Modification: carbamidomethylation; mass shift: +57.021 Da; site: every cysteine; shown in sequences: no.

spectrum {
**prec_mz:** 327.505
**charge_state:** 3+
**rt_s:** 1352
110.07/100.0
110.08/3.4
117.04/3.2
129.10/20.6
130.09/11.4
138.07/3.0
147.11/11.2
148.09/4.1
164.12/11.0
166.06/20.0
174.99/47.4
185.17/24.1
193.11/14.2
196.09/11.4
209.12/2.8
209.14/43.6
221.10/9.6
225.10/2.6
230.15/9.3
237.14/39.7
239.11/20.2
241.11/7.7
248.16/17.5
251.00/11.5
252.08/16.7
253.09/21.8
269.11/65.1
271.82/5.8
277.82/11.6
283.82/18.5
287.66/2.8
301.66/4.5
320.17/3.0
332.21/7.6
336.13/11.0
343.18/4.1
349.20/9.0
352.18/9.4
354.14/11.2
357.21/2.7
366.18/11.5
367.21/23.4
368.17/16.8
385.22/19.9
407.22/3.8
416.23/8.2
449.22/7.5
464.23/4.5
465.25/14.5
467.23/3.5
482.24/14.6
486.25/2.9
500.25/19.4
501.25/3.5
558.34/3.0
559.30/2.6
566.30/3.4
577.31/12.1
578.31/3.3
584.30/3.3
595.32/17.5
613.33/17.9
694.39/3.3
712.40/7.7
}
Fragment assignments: y1 +K at 147.11; y2 +T at 248.16; y3 +H at 385.22; y3++ at 193.11; y4 +D at 500.25; y5 +I at 613.33; y6 +V at 712.40; y7+++ +H at 283.82; b2 +MH at 269.11; b3 +V at 368.17; y1-H2O at 129.10; y1-NH3 at 130.09; y2-H2O at 230.15; y3-H2O at 367.21; y4-H2O at 482.24; y5-H2O at 595.32; y6-H2O at 694.39; y7-H2O++ at 416.23; a2 at 241.11; int(HV-CO) at 209.14; int(HT-H2O) at 221.10; int(DH-CO) at 225.10; int(HV) at 237.14; int(HT) at 239.11; int(DH) at 253.09; int(DHT-H2O) at 336.13; int(DHT) at 354.14; int(IDH) at 366.18; int(IDHT) at 467.23; imm. H at 110.07
Peptide: MHVIDHTK, 0.99
Calculated monoisotopic mass: 979.4909 Da
Share of listed intensity explained: 68%
Protein match: Glutamine amidotransferase-like class 1 domain-containing protein 3, mitochondrial (GATD3, P0DPI2)
Precursor neutral mass: 979.493 Da

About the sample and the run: Material from Homo sapiens was analysed. For these spectra the fragmentation method was HCD.